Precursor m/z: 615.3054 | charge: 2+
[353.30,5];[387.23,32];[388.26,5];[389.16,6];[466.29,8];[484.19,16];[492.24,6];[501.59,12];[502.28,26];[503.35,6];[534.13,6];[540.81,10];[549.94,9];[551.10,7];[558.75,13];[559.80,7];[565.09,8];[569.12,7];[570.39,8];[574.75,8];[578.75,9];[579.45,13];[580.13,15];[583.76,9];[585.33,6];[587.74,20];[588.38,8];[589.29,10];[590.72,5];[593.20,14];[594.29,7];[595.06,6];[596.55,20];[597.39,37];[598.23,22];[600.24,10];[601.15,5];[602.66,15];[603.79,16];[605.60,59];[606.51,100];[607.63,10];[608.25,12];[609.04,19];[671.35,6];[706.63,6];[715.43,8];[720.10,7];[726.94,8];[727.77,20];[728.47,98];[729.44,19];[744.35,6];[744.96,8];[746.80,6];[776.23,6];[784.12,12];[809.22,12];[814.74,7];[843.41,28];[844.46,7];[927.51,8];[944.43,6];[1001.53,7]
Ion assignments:
- 606.51: precursor-18^2
- 728.47: y_6
- 387.23: y_3
- 843.41: b_8
- 502.28: b_5
- 729.44: y_6 isotope
- 484.19: y_4 or b_5-18
- 558.75: y_10^2
- 589.29: a_6
- 466.29: y_4-18
- 844.46: b_8 isotope
- 389.16: b_4
- 503.35: b_5 isotope
- 388.26: y_3 isotope
Putative peptide: LSTSP(ox)DEPVP(ox)R
Conf.: 0.60
Competing matches: LSTSP(ox)DEP(ox)VPR (0.25)
The peaks do not settle the modification site.
Protein match: Long-chain fatty acid transport protein 6 (SLC27A6, Q9Y2P4)

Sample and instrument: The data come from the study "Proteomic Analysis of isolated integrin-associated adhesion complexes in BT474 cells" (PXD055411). The sample derives from Homo sapiens. The sample: strain: BT474; material: isolated integrin-associated adhesion complexes. Spectra were acquired on LTQ FT. Low-resolution MS/MS; allow 0.5 m/z on fragment masses.